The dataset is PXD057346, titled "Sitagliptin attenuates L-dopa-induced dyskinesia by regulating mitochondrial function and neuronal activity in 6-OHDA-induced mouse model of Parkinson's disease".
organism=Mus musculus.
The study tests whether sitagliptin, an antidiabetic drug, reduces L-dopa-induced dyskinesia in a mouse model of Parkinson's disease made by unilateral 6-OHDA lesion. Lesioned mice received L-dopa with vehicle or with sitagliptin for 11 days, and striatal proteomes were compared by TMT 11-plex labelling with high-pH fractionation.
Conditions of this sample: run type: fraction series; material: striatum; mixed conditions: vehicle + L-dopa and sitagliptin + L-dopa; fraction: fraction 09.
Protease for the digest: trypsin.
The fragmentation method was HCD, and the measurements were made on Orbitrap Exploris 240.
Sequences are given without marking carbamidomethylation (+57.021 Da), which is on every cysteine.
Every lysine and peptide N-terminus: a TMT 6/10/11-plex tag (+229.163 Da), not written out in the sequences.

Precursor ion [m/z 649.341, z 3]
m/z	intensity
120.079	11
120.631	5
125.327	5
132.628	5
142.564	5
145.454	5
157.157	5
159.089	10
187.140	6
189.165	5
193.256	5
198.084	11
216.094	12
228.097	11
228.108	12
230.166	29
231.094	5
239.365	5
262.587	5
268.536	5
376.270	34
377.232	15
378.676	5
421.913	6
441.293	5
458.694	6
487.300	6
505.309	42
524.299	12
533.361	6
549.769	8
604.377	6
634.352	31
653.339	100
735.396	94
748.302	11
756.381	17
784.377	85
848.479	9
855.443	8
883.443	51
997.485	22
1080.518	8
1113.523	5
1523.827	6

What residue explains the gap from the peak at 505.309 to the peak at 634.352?
It works out to 129.043, which fits glutamate (E) (residue mass 129.043).

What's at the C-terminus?
Lysine (K).

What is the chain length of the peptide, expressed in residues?
12 residues.

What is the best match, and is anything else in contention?
#1 FFEMVNTITEEK (confidence 99%)

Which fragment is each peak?
653.339 b3 | 735.396 y4 | 784.377 b4 | 883.443 b5 | 505.309 y2 | 376.270 y1 | 634.352 y3 | 230.166 whole tag | 997.485 b6 | 756.381 a4 | 377.232 b1 | 216.094 int(NT) | 524.299 b2 | 120.079 Imm-F | 198.084 int(NT-H2O) | 848.479 y5 | 1080.518 b7-H2O | 855.443 a5 | 487.300 y2-H2O | 231.094 int(TE)

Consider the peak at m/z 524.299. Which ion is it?
Ion b2 is the peak at m/z 524.299: the first 2 residues (FF), charge 1+.